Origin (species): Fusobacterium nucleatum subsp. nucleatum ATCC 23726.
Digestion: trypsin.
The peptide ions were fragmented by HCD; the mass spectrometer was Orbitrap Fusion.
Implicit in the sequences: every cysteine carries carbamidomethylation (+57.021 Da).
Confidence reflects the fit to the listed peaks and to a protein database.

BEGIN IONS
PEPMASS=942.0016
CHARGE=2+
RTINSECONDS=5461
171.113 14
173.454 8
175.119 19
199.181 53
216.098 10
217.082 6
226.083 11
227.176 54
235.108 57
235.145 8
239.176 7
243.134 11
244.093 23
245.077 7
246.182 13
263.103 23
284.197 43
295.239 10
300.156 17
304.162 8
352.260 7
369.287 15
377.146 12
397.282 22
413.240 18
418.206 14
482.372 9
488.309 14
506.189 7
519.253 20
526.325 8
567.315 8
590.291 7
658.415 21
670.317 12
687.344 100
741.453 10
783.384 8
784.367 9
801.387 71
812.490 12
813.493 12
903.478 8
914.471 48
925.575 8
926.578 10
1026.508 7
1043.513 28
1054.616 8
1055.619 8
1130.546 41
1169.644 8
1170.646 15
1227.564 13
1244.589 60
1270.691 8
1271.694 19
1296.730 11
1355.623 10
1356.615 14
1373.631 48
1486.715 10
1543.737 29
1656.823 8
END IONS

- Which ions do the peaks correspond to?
  y1 +R 175.119, y2 +E 304.162, y3 +N 418.206, y4 +T 519.253, y5 +A 590.291, y6 +P 687.344, y7 +N 801.387, y8 +I 914.471, y9 +E 1043.513, y10 +S 1130.546, y11 +N 1244.589, y12 +E 1373.631, y13 +L 1486.715, y14 +G 1543.737, y15 +L 1656.823, b2 +LL 227.176, b4 +LG 397.282, y6-NH3 670.317, y7-H2O 783.384, y7-NH3 784.367, y11-NH3 1227.564, y12-H2O 1355.623, y12-NH3 1356.615, a2 199.181, a4 369.287, LG internal 171.113, TN internal 216.098, SE internal 217.082, EN-H2O internal 226.083, LE internal 243.134, EN internal 244.093, LLG internal 284.197, GLE internal 300.156, LGLE internal 413.240

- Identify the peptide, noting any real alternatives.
  LLLGLENSEINPATNER - 99%